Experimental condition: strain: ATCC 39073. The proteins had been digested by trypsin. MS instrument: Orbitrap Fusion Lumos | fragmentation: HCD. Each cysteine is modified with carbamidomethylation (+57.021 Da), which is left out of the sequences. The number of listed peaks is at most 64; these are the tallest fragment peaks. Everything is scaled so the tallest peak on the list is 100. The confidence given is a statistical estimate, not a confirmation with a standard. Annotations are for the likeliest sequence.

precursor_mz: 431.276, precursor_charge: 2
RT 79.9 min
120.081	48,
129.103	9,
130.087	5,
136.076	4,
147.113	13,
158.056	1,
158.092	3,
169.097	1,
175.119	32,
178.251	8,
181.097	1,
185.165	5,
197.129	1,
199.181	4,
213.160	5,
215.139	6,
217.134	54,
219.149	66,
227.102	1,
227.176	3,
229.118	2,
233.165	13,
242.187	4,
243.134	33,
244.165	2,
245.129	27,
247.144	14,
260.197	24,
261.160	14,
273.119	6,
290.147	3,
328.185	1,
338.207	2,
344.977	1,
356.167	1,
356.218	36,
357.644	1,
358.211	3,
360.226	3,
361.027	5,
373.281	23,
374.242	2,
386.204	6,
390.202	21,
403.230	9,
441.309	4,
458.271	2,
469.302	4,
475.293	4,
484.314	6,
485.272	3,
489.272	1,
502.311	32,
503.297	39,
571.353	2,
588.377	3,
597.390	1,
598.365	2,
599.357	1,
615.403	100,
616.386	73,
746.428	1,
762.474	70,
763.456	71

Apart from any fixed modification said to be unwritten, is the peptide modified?
Negative.

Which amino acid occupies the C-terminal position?
K, that is, lysine.

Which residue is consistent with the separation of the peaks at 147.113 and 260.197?
The difference is 113.084, which corresponds to leucine or isoleucine (L/I), residue mass 113.084.

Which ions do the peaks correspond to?
120.08 = F immonium; 129.10 = y_1-18; 130.09 = y_1-17; 147.11 = y_1; 219.15 = a_2; 242.19 = y_2-18; 247.14 = b_2; 260.20 = y_2; 338.21 = int. LEL-18; 356.22 = int. LEL; 360.23 = b_3; 373.28 = y_3; 390.20 = int. FLE; 469.30 = int. LELL; 484.31 = y_4-18; 489.27 = b_4; 615.40 = y_5; 762.47 = y_6

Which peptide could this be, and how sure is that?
{"VFLELLK": 0.99}